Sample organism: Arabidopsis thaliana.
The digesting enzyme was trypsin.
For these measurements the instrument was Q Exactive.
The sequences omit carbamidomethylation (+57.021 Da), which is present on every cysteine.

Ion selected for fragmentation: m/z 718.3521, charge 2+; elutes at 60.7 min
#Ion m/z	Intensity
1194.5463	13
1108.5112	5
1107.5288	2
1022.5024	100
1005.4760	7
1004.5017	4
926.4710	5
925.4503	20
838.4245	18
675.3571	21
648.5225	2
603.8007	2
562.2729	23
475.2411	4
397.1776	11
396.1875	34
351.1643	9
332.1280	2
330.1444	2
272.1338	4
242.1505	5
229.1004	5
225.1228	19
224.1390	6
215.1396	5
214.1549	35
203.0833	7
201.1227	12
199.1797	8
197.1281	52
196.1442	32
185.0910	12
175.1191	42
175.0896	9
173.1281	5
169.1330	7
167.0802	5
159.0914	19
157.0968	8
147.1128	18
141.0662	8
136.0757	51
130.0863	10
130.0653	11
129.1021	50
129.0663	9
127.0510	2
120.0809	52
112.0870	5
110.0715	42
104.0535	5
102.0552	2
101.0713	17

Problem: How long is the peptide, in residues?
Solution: Its length is 12 residues.

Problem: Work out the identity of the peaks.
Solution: 175.1191 y1 +R, 475.2411 y3 +WN, 562.2729 y4 +S, 675.3571 y5 +L, 838.4245 y6 +Y, 925.4503 y7 +S, 1022.5024 y8 +P, 1194.5463 y10 +GD, 242.1505 b2 +QL, 272.1338 y2-NH3, 1004.5017 y8-H2O, 1005.4760 y8-NH3, 224.1390 b2-H2O, 225.1228 b2-NH3, 396.1875 b4-H2O, 397.1776 b4-NH3, 101.0713 a1, 214.1549 a2, 157.0968 internal PS-CO, 167.0802 internal PS-H2O, 173.1281 internal LS-CO, 185.0910 internal PS, 201.1227 internal LS, 112.0870 imm. R-NH3, 136.0757 imm. Y, 159.0914 imm. W

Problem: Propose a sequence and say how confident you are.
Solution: QLGDPSYLSWNR (99%)

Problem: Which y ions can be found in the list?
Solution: y1, y3, y4, y5, y6, y7, y8 and y10.

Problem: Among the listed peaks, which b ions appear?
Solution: b2.

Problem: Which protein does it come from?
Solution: Putative ALA-interacting subunit 4 (ALIS4, Q9SA35), residues 319 to 330; the same sequence is also encoded elsewhere (other genes: 5).